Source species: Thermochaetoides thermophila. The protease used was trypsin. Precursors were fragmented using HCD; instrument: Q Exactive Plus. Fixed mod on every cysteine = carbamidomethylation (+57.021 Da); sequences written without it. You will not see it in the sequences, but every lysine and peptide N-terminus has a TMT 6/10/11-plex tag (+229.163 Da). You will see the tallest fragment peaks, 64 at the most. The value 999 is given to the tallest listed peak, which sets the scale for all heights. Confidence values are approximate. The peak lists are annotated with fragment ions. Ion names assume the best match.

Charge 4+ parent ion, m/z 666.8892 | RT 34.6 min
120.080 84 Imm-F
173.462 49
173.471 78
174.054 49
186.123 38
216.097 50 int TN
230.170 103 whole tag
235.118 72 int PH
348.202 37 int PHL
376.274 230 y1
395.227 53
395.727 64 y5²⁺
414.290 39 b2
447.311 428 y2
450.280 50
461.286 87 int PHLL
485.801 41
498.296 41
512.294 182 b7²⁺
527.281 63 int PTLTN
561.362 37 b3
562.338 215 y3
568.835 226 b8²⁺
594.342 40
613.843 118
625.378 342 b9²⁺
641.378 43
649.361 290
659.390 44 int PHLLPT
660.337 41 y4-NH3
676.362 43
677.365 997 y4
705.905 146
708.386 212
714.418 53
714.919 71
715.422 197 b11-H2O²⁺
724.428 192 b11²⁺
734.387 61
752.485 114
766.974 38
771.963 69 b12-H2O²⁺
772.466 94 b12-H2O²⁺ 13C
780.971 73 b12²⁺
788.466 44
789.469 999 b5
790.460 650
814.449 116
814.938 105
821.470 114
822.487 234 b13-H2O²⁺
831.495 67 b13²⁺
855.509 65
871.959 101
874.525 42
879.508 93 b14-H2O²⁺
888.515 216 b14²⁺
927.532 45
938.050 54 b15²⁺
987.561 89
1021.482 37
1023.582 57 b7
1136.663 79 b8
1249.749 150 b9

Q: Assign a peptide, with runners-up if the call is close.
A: AIFLDPHLLPTLTNVLN[+0.9840]DAK, probability 99%

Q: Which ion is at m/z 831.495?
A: Ion: b13²⁺. m/z: 831.495. Corresponds to the first 13 residues (AIFLDPHLLPTLT), charge 2+.

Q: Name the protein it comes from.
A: AMP-dependent synthetase/ligase domain-containing protein (CTHT_0030170, G0S3P9, Chaetomium thermophilum), residues 187 to 206.

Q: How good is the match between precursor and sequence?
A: The calculated m/z equals 666.8899; accordingly, the error equals -1.0 ppm.